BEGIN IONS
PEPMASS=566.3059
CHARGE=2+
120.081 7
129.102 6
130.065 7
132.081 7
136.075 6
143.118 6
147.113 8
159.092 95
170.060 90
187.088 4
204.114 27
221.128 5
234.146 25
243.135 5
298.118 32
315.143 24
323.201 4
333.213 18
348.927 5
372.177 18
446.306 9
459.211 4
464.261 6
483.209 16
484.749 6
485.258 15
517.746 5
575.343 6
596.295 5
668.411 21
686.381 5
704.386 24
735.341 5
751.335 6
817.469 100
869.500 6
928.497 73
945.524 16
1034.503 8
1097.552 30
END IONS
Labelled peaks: y1 +K at 147.11, y2 +S at 234.15, y3 +V at 333.21, y5 +EI at 575.34, y6 +E at 704.39, y7 +L at 817.47, y8 +Q at 945.52, b2 +WQ at 315.14, y1-H2O at 129.10, y6-H2O at 686.38, y8-NH3 at 928.50, y8-H2O^2+ at 464.26, b2-NH3 at 298.12, LE internal at 243.14, LEE internal at 372.18, immonium W at 159.09
Possible peptides:
1. WQLEEIVSK | very strong
Elemental formula: C52H82N12O16 | Calculated mass: 1130.5972 Da | Matched intensity: 60% | Protein match: RING-type E3 ubiquitin transferase (LOC113492044, A0A7E5VA21) | Location: 66-74 | Taxon: Trichoplusia ni

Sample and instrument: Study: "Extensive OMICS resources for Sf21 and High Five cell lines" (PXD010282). Organisms in this study: Spodoptera frugiperda and Trichoplusia ni. Sample details: strain: High Five; material: cells; extract: tryptic peptides, high pH reversed-phase prefractionated; method: MaxQuant Andromeda peak list, HCD FTMS. The digestion used trypsin. The peak lists were processed by MaxQuant, which moves fragments of known charge to their 1+ m/z.